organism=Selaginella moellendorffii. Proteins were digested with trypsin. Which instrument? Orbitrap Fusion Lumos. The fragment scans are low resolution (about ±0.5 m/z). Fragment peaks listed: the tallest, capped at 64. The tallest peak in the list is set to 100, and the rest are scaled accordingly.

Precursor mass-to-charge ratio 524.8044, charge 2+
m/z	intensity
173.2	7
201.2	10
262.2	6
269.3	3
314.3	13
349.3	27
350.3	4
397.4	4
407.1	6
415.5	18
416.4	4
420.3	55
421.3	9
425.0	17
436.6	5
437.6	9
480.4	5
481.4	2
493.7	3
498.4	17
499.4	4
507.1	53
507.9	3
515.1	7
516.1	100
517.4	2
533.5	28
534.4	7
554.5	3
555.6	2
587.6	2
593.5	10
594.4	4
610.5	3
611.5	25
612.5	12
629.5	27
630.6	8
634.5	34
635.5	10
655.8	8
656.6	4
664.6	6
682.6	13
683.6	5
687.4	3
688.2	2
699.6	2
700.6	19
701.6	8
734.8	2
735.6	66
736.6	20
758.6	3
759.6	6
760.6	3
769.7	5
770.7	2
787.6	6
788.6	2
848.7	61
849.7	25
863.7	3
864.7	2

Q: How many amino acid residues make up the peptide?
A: It has 10 residues.

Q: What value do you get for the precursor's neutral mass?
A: In daltons, 1047.594, from (m/z − 1.00728) × 2.

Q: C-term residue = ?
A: Arginine, written R.

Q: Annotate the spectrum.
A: 262.2 is y2; 349.3 is y3; 420.3 is y4; 533.5 is y5; 634.5 is y6; 735.6 is y7; 848.7 is y8; 425.0 is y8²⁺; 201.2 is b2; 314.3 is b3; 415.5 is b4; 629.5 is b6; 700.6 is b7; 787.6 is b8; 397.4 is b4-H2O; 498.4 is b5-H2O; 611.5 is b6-H2O; 682.6 is b7-H2O; 769.7 is b8-H2O; 173.2 is a2; 759.6 is a8; 516.1 is prec-H2O²⁺; 350.3 is y3 M+1; 416.4 is b4 M+1; 421.3 is y4 M+1; 499.4 is b5-H2O M+1; 534.4 is y5 M+1; 612.5 is b6-H2O M+1; 630.6 is b6 M+1; 635.5 is y6 M+1; 683.6 is b7-H2O M+1; 701.6 is b7 M+1; 736.6 is y7 M+1; 770.7 is b8-H2O M+1; 788.6 is b8 M+1; 849.7 is y8 M+1

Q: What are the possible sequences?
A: {"SLLTTIASSR": "99%"}